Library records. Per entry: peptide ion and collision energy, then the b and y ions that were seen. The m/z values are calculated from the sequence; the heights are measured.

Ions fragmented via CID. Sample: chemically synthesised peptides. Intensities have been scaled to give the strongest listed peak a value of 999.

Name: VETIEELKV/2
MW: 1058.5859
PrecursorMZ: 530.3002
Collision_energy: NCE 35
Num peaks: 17
229.118 380 b2
246.181 150 y2
330.166 100 b3
359.265 90 y3
416.245 40 y7++
443.250 70 b4
471.761 589 b8++
480.766 30 y8++
488.308 80 y4
572.293 80 b5
617.350 230 y5
701.335 90 b6
730.435 150 y6
814.419 509 b7
831.482 999 y7
942.514 240 b8
960.525 50 y8

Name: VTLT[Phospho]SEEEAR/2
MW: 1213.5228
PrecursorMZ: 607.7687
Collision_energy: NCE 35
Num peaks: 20
175.119 50 y1
201.123 210 b2
246.156 460 y2
314.207 30 b3
360.662 20 y6++
375.199 440 y3
451.169 20 y7++
495.221 170 b4
504.241 759 y4
507.711 999 y8++
582.253 150 b5
633.284 869 y5
711.296 110 b6
720.316 909 y6
840.339 140 b7
901.330 629 y7
969.381 120 b8
1014.414 619 y8
1040.418 110 b9
1115.462 70 y9

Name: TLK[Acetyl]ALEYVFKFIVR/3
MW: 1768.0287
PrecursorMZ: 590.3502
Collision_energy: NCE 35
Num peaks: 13
215.139 40 b2
385.245 60 b3
454.789 20 y7++
456.282 20 b4
534.340 40 y4
536.321 50 y8++
569.366 20 b5
600.842 30 y9++
657.384 110 y10++
692.903 529 y11++
698.408 10 b6
777.956 999 y12++
834.498 10 y13++

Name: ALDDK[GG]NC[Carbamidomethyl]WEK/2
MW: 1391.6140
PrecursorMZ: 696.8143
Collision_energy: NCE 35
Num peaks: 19
276.155 50 y2
300.155 50 b3
415.182 70 b4
462.235 160 y3
489.727 150 y6++
547.240 250 y7++
604.754 999 y8++
622.265 220 y4
623.761 40 b9++
657.320 190 b5
661.296 110 y9++
736.308 390 y5
771.363 80 b6
931.394 80 b7
978.446 220 y6
1093.473 150 y7
1117.473 90 b8
1208.500 200 y8
1246.516 170 b9

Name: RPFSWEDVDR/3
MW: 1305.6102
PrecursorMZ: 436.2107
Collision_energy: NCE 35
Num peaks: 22
175.119 40 y1
201.118 10 b3++
244.634 20 b4++
252.624 60 y4++
254.161 100 b2
290.146 130 y2
317.146 60 y5++
337.674 210 b5++
389.214 150 y3
401.230 80 b3
402.195 999 b6++
410.185 100 y6++
453.701 20 y7++
459.709 230 b7++
488.262 110 b4
504.241 589 y4
509.243 120 b8++
527.235 60 y8++
566.757 20 b9++
633.284 180 y5
674.341 150 b5
803.383 40 b6

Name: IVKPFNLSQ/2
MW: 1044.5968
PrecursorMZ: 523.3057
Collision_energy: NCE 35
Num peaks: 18
213.160 240 b2
234.108 210 y2
341.255 150 b3
347.193 60 y3
406.755 20 b7++
417.229 20 y7++
438.307 60 b4
450.271 70 b8++
461.235 50 y4
466.764 250 y8++
585.376 60 b5
608.304 30 y5
699.419 110 b6
705.357 999 y6
812.503 320 b7
833.452 889 y7
899.535 410 b8
932.520 40 y8

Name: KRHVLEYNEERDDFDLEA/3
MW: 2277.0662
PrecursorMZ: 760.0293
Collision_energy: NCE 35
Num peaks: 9
585.307 29 b9++
649.828 470 b10++
727.879 59 b11++
785.392 59 b12++
842.906 118 b13++
916.440 147 b14++
973.953 587 b15++
1030.495 999 b16++
1095.016 88 b17++

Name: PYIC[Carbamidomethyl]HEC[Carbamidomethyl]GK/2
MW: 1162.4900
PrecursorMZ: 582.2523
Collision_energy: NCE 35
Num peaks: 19
204.134 50 y2
261.123 420 b2
364.165 280 y3
374.207 130 b3
395.652 30 y6++
400.673 10 b6++
452.194 190 y7++
480.689 30 b7++
493.208 190 y4
509.199 40 b8++
534.238 599 b4
630.266 260 y5
671.297 140 b5
790.297 749 y6
800.340 240 b6
903.381 999 y7
960.370 100 b7
1017.392 90 b8
1066.444 120 y8

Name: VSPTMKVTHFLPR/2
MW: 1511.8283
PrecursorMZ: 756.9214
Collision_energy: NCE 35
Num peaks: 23
272.172 70 y2
385.208 70 b4
422.733 10 b8++
499.301 30 y8++
516.249 30 b5
532.324 120 y4
564.821 70 y9++
615.345 30 y10++
644.344 30 b6
663.871 999 y11++
669.383 130 y5
707.387 260 y12++
743.412 90 b7
770.431 270 y6
844.460 40 b8
869.499 320 y7
981.519 50 b9
997.594 160 y8
1128.587 110 b10
1229.682 20 y10
1241.671 110 b11
1326.735 30 y11
1338.724 20 b12